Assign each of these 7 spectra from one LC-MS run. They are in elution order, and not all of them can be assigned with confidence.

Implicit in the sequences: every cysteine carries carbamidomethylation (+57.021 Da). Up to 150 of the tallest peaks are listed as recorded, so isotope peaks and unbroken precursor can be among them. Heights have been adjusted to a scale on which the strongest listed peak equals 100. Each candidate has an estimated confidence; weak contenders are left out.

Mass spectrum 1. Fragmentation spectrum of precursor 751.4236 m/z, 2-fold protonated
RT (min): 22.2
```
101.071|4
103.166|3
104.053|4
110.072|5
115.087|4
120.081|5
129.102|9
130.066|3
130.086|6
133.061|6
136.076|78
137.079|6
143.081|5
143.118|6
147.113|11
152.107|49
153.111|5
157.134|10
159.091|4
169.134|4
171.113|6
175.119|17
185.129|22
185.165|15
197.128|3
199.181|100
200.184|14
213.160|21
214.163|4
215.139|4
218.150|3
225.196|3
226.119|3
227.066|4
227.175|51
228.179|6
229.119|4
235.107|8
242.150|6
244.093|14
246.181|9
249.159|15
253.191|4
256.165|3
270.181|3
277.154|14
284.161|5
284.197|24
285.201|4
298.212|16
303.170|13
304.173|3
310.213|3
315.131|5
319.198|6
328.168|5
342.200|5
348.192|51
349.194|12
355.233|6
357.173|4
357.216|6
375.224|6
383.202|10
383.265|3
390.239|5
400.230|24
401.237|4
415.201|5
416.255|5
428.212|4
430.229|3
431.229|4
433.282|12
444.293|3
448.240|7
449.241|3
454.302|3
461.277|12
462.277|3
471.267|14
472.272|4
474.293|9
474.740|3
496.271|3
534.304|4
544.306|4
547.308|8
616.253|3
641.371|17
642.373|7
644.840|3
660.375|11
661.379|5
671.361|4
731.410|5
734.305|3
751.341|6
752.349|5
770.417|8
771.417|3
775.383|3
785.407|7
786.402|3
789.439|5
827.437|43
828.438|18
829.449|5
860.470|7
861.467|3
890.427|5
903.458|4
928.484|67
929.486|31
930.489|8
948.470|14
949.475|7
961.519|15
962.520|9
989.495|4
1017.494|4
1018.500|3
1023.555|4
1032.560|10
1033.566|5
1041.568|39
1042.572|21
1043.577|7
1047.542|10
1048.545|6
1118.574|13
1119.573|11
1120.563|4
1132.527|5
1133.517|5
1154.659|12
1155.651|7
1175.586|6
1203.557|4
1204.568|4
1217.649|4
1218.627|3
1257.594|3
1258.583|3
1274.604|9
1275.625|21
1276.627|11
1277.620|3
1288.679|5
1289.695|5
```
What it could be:
- VLAVAVYNHYK[Crotonyl]R at M+1 | 75%
Fragment assignments: 110.072 Imm-H, 136.076 Imm-Y, 137.079 Imm-Y M+1, 175.119 y1, 185.165 a2, 213.160 b2, 214.163 b2 M+1, 284.197 b3, 285.201 b3 M+1, 383.265 b4, 454.302 b5, 474.740 y6(2+), 534.304 y3, 644.840 y10(2+), 671.361 y4, 785.407 y5, 948.470 y6, 949.475 y6 M+1, 1047.542 y7, 1048.545 y7 M+1, 1118.574 y8, 1119.573 y8 M+1, 1217.649 y9, 1288.679 y10

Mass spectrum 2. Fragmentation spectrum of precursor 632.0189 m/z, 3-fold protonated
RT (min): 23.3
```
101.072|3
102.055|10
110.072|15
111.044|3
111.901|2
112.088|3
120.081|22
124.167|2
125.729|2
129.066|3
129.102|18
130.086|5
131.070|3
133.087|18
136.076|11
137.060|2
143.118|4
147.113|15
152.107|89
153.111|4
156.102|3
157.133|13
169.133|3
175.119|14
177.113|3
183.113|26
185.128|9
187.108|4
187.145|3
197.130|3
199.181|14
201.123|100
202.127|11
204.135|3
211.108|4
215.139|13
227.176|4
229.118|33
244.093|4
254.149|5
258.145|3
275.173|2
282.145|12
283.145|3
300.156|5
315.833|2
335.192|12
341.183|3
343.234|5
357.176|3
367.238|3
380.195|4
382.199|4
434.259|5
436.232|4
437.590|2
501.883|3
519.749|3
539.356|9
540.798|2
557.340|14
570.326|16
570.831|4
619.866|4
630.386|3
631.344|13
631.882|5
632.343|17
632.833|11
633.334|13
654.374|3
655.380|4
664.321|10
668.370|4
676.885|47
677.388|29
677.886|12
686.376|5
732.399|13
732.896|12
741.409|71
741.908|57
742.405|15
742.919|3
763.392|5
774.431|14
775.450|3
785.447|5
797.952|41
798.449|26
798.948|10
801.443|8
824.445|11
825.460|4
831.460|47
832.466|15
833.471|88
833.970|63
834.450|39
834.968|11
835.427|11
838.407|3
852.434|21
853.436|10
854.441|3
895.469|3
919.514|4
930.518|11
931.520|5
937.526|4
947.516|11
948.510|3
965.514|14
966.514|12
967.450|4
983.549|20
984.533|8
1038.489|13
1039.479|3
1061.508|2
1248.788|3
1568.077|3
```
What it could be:
- EVALENVRPTVEVK[Crotonyl]SR | 90%
Share of listed intensity explained: 50% | Backbone bonds with an ion: 11 of 15 | Order taken from the database: E1-V2, P9-T10, V13-S15
Fragment assignments: 102.055 a1, 112.088 Imm-R-NH3, 157.133 int AL-CO, 175.119 y1, 185.128 int AL, 201.123 a2, 202.127 a2 M+1, 211.108 b2-H2O, 229.118 b2, 244.093 int EN, 282.145 b3-H2O, 283.145 b3-H2O M+1, 300.156 b3, 357.176 int LEN, 557.340 y4, 570.326 y9(2+), 570.831 y9(2+) M+1, 619.866 y10(2+), 668.370 y5-H2O, 676.885 y11(2+), 677.388 y11(2+) M+1, 677.886 y11(2+) M+2, 686.376 y5, 732.399 y12-H2O(2+), 732.896 y12-H2O(2+) M+1, 741.409 y12(2+), 741.908 y12(2+) M+1, 742.405 y12(2+) M+2, 785.447 y6, 797.952 y13(2+), 798.449 y13(2+) M+1, 798.948 y13(2+) M+2, 833.471 y14(2+), 833.970 y14(2+) M+1, 983.549 y8

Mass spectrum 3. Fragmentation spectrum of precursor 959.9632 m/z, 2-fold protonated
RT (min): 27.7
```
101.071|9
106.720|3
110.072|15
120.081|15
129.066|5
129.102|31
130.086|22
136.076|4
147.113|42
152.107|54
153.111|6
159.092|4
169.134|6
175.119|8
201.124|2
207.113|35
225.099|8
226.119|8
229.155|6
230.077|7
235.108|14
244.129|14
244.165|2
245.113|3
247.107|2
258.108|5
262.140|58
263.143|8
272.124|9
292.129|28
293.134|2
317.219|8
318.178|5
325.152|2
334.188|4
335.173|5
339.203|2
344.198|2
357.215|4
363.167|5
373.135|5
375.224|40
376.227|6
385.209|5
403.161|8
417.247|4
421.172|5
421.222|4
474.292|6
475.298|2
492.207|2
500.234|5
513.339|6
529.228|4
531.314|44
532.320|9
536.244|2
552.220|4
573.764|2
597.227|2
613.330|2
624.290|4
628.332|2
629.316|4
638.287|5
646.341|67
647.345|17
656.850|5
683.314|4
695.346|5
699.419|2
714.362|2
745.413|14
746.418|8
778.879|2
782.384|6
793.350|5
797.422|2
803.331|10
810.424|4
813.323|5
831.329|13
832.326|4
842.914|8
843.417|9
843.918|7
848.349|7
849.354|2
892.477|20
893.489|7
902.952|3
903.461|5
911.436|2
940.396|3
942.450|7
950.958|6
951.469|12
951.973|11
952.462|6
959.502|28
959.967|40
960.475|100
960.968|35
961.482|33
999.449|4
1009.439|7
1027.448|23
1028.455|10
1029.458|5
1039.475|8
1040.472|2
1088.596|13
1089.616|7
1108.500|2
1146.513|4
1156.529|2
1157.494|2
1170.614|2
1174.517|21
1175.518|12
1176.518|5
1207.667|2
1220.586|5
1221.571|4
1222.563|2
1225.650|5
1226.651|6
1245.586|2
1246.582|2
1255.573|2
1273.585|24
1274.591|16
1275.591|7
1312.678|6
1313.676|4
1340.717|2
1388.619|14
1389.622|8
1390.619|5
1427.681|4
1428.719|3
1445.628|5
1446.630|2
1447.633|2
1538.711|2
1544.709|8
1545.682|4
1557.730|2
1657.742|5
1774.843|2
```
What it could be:
- SFGAEDSHK[Crotonyl]FVN[Deamidated]GVLDK | 90%
Share of listed intensity explained: 64% | Backbone bonds with an ion: 15 of 16 | Order taken from the database: S1-F2
Fragment assignments: 101.071 int GA-CO, 110.072 Imm-H, 120.081 Imm-F, 129.066 int GA, 129.102 y1-H2O, 130.086 y1-NH3, 147.113 y1, 207.113 a2, 225.099 int SH, 235.108 b2, 244.129 y2-H2O, 245.113 y2-NH3, 258.108 int GAE, 262.140 y2, 263.143 y2 M+1, 272.124 int VN[Deamidated]G, 292.129 b3, 293.134 b3 M+1, 334.188 int HK[Crotonyl], 335.173 a4, 344.198 int K[Crotonyl]F, 357.215 y3-H2O, 363.167 b4, 373.135 int GAED, 375.224 y3, 376.227 y3 M+1, 385.209 int N[Deamidated]GVL, 421.222 int SHK[Crotonyl], 474.292 y4, 475.298 y4 M+1, 492.207 b5, 531.314 y5, 532.320 y5 M+1, 536.244 int DSHK[Crotonyl], 613.330 y10(2+), 628.332 y6-H2O, 629.316 y6-NH3, 646.341 y6, 647.345 y6 M+1, 656.850 y11(2+), 714.362 y12(2+), 745.413 y7, 746.418 y7 M+1, 778.879 y13(2+), 803.331 a8, 813.323 b8-H2O, 831.329 b8, 832.326 b8 M+1, 842.914 y15(2+), 843.417 y15(2+) M+1, 843.918 y15(2+) M+2, 892.477 y8, 950.958 precursor-H2O(2+), 959.967 precursor(2+), 999.449 a9, 1009.439 b9-H2O, 1027.448 b9, 1028.455 b9 M+1, 1029.458 b9 M+2, 1088.596 y9, 1157.494 b10-NH3, 1174.517 b10, 1175.518 b10 M+1, 1176.518 b10 M+2, 1225.650 y10, 1226.651 y10 M+1, 1245.586 a11, 1246.582 a11 M+1, 1255.573 b11-H2O, 1273.585 b11, 1274.591 b11 M+1, 1275.591 b11 M+2, 1312.678 y11, 1313.676 y11 M+1, 1388.619 b12, 1389.622 b12 M+1, 1390.619 b12 M+2, 1445.628 b13, 1446.630 b13 M+1, 1447.633 b13 M+2, 1544.709 b14

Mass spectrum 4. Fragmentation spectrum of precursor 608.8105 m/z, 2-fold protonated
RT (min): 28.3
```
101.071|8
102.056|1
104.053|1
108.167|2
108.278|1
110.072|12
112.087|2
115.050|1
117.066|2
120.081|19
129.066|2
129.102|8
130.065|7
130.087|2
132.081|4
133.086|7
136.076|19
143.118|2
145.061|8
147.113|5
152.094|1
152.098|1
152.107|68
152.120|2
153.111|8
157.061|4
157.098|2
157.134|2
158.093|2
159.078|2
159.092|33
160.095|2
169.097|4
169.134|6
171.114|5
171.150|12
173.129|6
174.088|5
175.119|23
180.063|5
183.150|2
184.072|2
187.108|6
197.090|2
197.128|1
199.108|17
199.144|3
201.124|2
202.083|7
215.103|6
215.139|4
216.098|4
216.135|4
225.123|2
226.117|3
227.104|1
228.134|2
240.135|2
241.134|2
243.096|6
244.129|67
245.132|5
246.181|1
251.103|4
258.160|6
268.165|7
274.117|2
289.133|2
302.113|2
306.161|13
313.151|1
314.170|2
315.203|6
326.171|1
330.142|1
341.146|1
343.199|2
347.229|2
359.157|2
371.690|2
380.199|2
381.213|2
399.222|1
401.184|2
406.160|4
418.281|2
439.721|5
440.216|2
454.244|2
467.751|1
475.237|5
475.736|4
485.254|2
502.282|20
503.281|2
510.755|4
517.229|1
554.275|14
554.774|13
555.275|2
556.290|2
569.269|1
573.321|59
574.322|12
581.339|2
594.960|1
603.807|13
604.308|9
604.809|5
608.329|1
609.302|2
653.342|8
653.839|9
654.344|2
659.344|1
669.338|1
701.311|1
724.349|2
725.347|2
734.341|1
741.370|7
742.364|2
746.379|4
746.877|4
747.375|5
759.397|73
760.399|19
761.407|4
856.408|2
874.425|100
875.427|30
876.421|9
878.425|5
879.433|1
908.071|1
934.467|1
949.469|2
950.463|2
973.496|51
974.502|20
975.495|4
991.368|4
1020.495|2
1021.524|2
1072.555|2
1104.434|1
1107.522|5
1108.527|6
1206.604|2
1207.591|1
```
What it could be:
- SGVVDWAK[Crotonyl]MR | 90%
Share of listed intensity explained: 57% | Backbone bonds with an ion: 8 of 9 | Order taken from the database: S1-G2
Fragment assignments: 104.053 Imm-M, 112.087 Imm-R-NH3, 117.066 a2, 129.102 int GV-CO, 145.061 b2, 157.098 int GV, 158.093 y1-NH3, 159.092 Imm-W, 160.095 Imm-W M+1, 171.150 int VV-CO, 175.119 y1, 187.108 int VD-CO, 199.144 int VV, 215.103 int VD, 216.135 a3, 226.117 b3-H2O, 244.129 b3, 245.132 b3 M+1, 268.165 int AK[Crotonyl], 274.117 int DW-CO, 289.133 y2-NH3, 302.113 int DW, 306.161 y2, 314.170 int VVD, 315.203 a4, 343.199 b4, 371.690 y5-NH3(2+), 380.199 y5(2+), 401.184 int VDW, 440.216 b5-H2O, 454.244 int WAK[Crotonyl], 485.254 y3-NH3, 502.282 y3, 503.281 y3 M+1, 556.290 y4-NH3, 569.269 int DWAK[Crotonyl], 573.321 y4, 574.322 y4 M+1, 742.364 y5-NH3, 759.397 y5, 760.399 y5 M+1, 761.407 y5 M+2, 856.408 y6-H2O, 874.425 y6, 875.427 y6 M+1, 973.496 y7, 974.502 y7 M+1, 1072.555 y8

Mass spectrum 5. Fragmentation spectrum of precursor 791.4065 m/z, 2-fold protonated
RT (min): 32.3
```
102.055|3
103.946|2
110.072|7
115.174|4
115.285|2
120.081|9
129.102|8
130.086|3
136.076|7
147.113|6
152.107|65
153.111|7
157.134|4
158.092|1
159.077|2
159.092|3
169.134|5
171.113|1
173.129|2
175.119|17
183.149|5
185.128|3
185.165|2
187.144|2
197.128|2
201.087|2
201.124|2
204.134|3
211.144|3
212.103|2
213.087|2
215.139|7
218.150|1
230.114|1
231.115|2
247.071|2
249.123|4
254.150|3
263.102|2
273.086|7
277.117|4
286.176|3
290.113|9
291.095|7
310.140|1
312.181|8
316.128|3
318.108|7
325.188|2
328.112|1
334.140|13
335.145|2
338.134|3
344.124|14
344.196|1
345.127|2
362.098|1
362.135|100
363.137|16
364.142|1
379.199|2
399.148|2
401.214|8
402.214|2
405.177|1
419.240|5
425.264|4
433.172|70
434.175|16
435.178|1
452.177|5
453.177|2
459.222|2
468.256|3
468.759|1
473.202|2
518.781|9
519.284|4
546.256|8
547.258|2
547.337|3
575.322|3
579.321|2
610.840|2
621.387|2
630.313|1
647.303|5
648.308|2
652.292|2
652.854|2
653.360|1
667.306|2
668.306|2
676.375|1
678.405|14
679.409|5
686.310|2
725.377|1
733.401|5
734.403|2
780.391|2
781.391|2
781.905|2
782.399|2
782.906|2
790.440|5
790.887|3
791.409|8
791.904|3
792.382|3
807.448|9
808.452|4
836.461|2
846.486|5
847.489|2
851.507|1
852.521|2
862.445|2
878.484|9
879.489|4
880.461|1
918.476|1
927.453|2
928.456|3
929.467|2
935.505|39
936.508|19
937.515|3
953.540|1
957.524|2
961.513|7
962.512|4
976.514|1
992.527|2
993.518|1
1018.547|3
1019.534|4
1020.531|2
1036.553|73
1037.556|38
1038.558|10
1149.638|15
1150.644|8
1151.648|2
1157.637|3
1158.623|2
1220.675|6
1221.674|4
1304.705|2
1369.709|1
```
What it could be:
- EFFK[Crotonyl]DLGEKPFR at M+1 | 40%
Fragment assignments: 102.055 a1, 120.081 Imm-F, 158.092 y1-NH3, 175.119 y1, 249.123 a2, 277.117 b2, 419.240 y3, 547.337 y4, 579.321 y9(2+), 630.313 b10(2+), 652.854 y10(2+), 653.360 y10(2+) M+1, 676.375 y5, 733.401 y6, 734.403 y6 M+1, 781.905 precursor-H2O(2+), 782.399 precursor-NH3(2+), 782.906 precursor-NH3(2+) M+1, 846.486 y7, 847.489 y7 M+1, 961.513 y8, 962.512 y8 M+1, 1157.637 y9, 1304.705 y10

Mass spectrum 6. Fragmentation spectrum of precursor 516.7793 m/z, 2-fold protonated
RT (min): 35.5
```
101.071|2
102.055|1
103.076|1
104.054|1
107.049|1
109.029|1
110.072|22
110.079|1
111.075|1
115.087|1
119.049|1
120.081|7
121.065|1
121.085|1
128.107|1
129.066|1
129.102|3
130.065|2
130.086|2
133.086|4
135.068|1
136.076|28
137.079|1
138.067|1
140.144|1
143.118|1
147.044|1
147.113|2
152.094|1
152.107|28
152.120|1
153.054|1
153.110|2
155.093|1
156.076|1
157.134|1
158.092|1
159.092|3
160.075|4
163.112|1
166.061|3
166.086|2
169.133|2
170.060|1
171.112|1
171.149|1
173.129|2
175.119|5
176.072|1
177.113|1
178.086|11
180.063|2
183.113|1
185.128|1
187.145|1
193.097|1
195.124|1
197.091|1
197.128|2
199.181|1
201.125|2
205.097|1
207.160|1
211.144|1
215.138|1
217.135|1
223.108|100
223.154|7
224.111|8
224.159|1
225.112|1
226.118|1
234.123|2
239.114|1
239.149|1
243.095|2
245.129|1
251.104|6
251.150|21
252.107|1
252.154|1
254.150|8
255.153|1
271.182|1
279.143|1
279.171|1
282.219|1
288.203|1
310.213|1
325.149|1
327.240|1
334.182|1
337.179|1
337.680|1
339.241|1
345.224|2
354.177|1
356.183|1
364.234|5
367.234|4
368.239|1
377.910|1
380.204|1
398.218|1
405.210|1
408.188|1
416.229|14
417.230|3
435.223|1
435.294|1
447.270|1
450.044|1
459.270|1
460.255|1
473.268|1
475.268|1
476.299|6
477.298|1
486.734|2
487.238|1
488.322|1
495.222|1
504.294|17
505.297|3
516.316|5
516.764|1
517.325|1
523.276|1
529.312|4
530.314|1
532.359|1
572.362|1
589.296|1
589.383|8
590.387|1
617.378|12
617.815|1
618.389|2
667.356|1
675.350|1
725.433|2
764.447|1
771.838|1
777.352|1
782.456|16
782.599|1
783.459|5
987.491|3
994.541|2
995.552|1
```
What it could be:
- SYGK[Crotonyl]IHLF | 75%
Fragment assignments: 110.072 Imm-H, 111.075 Imm-H M+1, 120.081 Imm-F, 121.085 Imm-F M+1, 136.076 Imm-Y, 137.079 Imm-Y M+1, 166.086 y1, 223.108 a2, 223.154 int IH-CO, 224.111 a2 M+1, 224.159 int IH-CO M+1, 225.112 a2 M+2, 251.104 b2, 251.150 int IH, 252.107 b2 M+1, 252.154 int IH M+1, 254.150 int GK[Crotonyl], 255.153 int GK[Crotonyl] M+1, 279.171 y2, 282.219 int K[Crotonyl]I-CO, 310.213 int K[Crotonyl]I, 364.234 int IHL, 367.234 int GK[Crotonyl]I, 368.239 int GK[Crotonyl]I M+1, 398.218 y3-H2O, 416.229 y3, 417.230 y3 M+1, 447.270 int K[Crotonyl]IH, 473.268 y7(2+), 504.294 int GK[Crotonyl]IH, 505.297 int GK[Crotonyl]IH M+1, 529.312 y4, 530.314 y4 M+1, 725.433 y5, 782.456 y6, 783.459 y6 M+1

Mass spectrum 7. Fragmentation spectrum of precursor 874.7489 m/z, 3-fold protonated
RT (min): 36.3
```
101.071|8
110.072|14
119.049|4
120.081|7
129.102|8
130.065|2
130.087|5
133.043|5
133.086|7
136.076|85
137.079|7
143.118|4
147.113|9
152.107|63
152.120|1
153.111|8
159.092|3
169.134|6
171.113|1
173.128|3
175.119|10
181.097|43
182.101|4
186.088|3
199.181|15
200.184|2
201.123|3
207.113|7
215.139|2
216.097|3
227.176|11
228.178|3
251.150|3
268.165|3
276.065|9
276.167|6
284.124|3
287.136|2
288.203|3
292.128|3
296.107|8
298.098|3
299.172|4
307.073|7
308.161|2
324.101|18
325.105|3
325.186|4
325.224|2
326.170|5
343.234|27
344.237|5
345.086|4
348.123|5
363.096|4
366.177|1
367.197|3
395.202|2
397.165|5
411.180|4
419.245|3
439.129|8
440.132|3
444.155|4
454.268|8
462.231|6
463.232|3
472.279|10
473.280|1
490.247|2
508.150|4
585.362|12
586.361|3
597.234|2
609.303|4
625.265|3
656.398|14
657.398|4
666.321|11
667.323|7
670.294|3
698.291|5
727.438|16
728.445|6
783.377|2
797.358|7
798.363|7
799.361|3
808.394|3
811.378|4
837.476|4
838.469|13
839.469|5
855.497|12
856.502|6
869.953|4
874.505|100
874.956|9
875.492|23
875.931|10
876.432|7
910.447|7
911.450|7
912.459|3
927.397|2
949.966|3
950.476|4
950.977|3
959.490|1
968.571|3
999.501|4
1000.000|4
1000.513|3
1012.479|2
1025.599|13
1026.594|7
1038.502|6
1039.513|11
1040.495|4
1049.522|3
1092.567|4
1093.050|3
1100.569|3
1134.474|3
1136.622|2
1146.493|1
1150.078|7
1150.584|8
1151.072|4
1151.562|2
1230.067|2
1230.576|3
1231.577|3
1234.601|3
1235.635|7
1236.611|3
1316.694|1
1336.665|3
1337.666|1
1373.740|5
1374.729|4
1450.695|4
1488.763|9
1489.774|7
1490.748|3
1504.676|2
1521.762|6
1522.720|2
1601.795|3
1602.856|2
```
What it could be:
- YCDSVVCHIN[Deamidated]GYQGIQAALEK[Crotonyl]K | 40%
Fragment assignments: 101.071 Imm-Q, 110.072 Imm-H, 129.102 y1-H2O, 130.087 y1-NH3, 133.043 Imm-C(cam), 136.076 Imm-Y, 137.079 Imm-Y M+1, 143.118 int GI-CO, 147.113 y1, 171.113 int GI, 186.088 int QG, 251.150 int HI, 276.065 int CD, 292.128 int YQ, 296.107 a2, 298.098 int CH, 299.172 int QGI, 308.161 int EK[Crotonyl]-H2O, 324.101 b2, 325.105 b2 M+1, 325.224 y2-H2O, 326.170 int EK[Crotonyl], 343.234 y2, 344.237 y2 M+1, 345.086 int CDS-H2O, 363.096 int CDS, 366.177 int HIN[Deamidated], 397.165 int VCH, 411.180 int CHI, 419.245 y7-H2O(2+), 439.129 b3, 440.132 b3 M+1, 454.268 y3-H2O, 472.279 y3, 473.280 y3 M+1, 508.150 b4-H2O, 585.362 y4, 586.361 y4 M+1, 625.265 b10(2+), 656.398 y5, 657.398 y5 M+1, 727.438 y6, 728.445 y6 M+1, 837.476 y7-H2O, 838.469 y7-NH3, 839.469 y7-NH3 M+1, 855.497 y7, 856.502 y7 M+1, 869.953 y15(2+), 949.966 y16(2+), 950.476 y16(2+) M+1, 950.977 y16(2+) M+2, 968.571 y8, 999.501 y17(2+), 1000.000 y17(2+) M+1, 1025.599 y9, 1026.594 y9 M+1, 1092.567 y19(2+), 1134.474 b9, 1136.622 y10-NH3, 1150.078 y20(2+), 1150.584 y20(2+) M+1, 1230.067 y21(2+), 1230.576 y21(2+) M+1, 1373.740 y12, 1488.763 y13, 1489.774 y13 M+1

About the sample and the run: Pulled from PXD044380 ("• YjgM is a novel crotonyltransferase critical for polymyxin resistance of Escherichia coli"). The sample is from Escherichia coli. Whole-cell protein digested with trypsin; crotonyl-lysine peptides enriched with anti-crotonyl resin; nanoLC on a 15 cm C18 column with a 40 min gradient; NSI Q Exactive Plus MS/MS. Experimental condition: material: whole-cell protein; genotype: wild type; extract: crotonyl-lysine peptide enrichment. The proteins underwent trypsin digestion. For these spectra the fragmentation method was HCD.